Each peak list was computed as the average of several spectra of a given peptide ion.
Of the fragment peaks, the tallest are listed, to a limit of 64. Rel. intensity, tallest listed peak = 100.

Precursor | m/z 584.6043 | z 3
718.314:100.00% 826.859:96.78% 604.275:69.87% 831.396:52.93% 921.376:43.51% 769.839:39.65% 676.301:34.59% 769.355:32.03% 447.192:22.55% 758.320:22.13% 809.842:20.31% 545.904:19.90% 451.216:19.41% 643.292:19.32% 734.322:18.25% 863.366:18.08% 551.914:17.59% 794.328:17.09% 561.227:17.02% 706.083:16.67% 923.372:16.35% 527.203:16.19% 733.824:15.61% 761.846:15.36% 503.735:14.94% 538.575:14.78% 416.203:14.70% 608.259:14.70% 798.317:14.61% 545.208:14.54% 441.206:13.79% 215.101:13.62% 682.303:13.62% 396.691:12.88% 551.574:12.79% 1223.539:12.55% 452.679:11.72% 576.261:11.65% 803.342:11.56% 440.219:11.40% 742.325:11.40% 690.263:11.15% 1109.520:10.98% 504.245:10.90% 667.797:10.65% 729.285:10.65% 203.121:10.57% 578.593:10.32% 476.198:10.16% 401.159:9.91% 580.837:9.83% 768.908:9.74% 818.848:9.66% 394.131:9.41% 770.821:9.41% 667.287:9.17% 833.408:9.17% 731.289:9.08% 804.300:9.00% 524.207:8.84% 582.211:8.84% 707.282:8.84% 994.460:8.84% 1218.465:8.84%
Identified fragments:
- 441.206: y3
- 604.275: y4
- 718.314: y5
- 831.396: y6
- 416.203: y6²⁺
- 994.460: y7
- 1223.539: y9
- 676.301: y10²⁺
- 733.824: y11²⁺
- 769.355: y12²⁺
- 826.859: y13²⁺
- 551.574: y13³⁺
- 215.101: b2
- 401.159: b4
- 758.320: b7
- 921.376: b8
- 667.797: y10-NH3²⁺
- 452.679: b8-NH3²⁺
- 578.593: precursor-H2O³⁺
- 551.914: y13³⁺ M+1
- 734.322: y11²⁺ M+1
Top hit: VDADKDNYLNYHER
Confidence: 99%
Other possibilities: none
Modifications: none
Calculated mass: 1750.7911 Da
Intensity explained: 51%
Cleavages seen: 10 of 13

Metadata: Sample source (organism): Zea mays. Fragmentation type: CID.